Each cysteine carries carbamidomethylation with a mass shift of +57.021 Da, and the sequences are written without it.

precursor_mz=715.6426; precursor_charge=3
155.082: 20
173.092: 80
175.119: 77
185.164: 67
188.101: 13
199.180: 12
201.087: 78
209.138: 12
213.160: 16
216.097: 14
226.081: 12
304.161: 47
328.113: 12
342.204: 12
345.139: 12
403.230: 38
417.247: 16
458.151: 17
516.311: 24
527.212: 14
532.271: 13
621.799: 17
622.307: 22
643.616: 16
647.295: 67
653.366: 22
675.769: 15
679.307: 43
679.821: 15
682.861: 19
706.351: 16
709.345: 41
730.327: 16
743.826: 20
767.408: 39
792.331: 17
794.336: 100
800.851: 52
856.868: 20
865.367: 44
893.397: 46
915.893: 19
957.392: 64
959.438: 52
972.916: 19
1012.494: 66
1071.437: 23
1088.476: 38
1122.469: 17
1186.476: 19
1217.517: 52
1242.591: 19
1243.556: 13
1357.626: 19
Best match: AENTENEDTENMNHIVER (almost certain, 99%)
PTMs: none
Formula: C84H133N27O37S
Precursor mass error: -0.8 ppm
Explained intensity: 54%
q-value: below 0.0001
Organism: Nasonia vitripennis
Neutral mass: 2143.906 Da
Annotated peaks: y(1)+ (175.12), y(2)+ (304.16), y(3)+ (403.23), y(4)+ (516.31), y(5)+ (653.37), y(6)+ (767.41), y(8)+ (1012.49), y(10)+ (1242.59), y(10)++ (621.80), y(11)+ (1357.63), y(11)++ (679.31), y(12)++ (743.83), y(13)++ (800.85), y(14)++ (865.37), y(15)++ (915.89), y(16)++ (972.92), b(2)+ (201.09), y(13)-NH3++ (792.33), y(14)-NH3++ (856.87), b(5)-H2O+ (527.21), a(2)+ (173.09), internal-IV-CO (185.16), internal-NT-CO (188.10), internal-IV (213.16), internal-NT (216.10), internal-ENT (345.14)
Further peaks fit a co-eluting peptide: GSTDNYM[Oxidation]DDIER, 2+, precursor 716.29. Ions: y(3)+ (417.25), y(4)+ (532.27), y(5)+ (647.30), y(6)+ (794.34), y(7)+ (957.39), y(8)+ (1071.44)

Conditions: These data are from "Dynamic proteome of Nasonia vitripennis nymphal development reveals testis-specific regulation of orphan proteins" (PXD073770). The sample material stems from Nasonia vitripennis. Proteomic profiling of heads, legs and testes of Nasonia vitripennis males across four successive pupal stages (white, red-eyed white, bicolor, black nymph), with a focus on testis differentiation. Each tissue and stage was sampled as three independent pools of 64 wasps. Digestion was done with trypsin. Data were collected on Q Exactive HF.